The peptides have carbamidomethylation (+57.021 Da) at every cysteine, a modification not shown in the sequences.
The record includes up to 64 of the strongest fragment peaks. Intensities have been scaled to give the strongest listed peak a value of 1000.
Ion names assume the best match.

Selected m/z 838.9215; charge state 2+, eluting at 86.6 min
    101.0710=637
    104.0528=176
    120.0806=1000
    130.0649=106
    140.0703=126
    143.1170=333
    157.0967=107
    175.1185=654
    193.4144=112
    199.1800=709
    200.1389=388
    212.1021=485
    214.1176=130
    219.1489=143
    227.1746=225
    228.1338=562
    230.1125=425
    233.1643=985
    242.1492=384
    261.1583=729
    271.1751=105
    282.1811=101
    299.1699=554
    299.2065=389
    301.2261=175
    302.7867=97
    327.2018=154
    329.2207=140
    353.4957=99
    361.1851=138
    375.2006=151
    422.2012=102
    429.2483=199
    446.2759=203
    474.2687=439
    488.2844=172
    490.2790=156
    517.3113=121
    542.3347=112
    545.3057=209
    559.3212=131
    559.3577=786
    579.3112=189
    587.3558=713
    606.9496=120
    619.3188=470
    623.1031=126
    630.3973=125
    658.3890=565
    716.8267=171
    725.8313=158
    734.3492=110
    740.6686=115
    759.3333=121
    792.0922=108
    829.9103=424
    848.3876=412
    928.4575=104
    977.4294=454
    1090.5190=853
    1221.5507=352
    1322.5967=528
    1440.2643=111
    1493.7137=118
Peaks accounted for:
- immonium Q, 101.0710
- immonium M, 104.0528
- y1+, 175.1185
- a2+, 199.1800
- b2+, 227.1746
- y2-NH3+, 271.1751
- y4+, 490.2790
- y5+, 619.3188
- y12-H2O++, 716.8267
- y12++, 725.8313
- y6+, 734.3492
- prec-H2O++, 829.9103
- y7+, 848.3876
- y8+, 977.4294
- y9+, 1090.5190
- y10+, 1221.5507
- y11+, 1322.5967
Shortlist:
1) LLQTMLENDEMAIR	confident, 99%
PTMs: none
Formula: C70H121N19O24S2
Calculated mass: 1675.8273 Da
Mass error: +0.7 ppm
Matched intensity: 34%
Backbone bonds with an ion: 10 of 13
Measured neutral mass: 1675.828 Da
Order not shown by the fragments: M11-I13

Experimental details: In terms of species, the sample is from Brugia malayi. Sample conditions: material: whole worms; time: adult female; treatment: PNGase F deglycosylation in 18O water; extract: total tryptic peptides (no enrichment). Proteins were cut into peptides with trypsin. Note that the data were acquired on Q Exactive with HCD fragmentation.